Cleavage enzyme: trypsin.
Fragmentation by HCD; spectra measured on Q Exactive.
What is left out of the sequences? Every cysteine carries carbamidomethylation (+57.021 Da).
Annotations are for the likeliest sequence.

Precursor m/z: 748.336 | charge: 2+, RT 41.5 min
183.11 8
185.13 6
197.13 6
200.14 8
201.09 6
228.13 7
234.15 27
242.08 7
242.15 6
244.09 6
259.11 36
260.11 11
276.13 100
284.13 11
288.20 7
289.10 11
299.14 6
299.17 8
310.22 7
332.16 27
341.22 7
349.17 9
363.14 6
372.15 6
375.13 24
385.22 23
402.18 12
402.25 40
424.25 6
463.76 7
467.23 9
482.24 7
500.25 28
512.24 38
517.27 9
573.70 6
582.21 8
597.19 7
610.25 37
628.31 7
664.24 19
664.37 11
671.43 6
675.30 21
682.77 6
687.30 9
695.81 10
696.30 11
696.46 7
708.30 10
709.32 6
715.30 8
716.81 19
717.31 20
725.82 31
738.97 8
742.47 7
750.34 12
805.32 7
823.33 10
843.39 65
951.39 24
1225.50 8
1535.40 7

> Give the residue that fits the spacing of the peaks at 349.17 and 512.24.
The gap amounts to 163.07; the matching residue is tyrosine (Y) at residue mass 163.06.

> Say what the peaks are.
234.15 -> y2 +SK; 349.17 -> y3 +D; 512.24 -> y4 +Y; 675.30 -> y5 +Y; 843.39 -> y7 +PA; 276.13 -> b2 +FQ; 750.34 -> b6; 259.11 -> b2-17; 284.13 -> DPA internal; 332.16 -> PAY internal; 610.25 -> PAYYD internal

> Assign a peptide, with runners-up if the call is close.
FQVYDPAYYDSK
Reliability: probable, 90%

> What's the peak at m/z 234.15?
The peak at m/z 234.15 is the ion y2, which here means the last 2 residues (SK), charge 1+.

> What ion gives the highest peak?
What appears at m/z 276.13 is b2, namely the first 2 residues (FQ), charge 1+.

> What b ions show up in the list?
b2 and b6.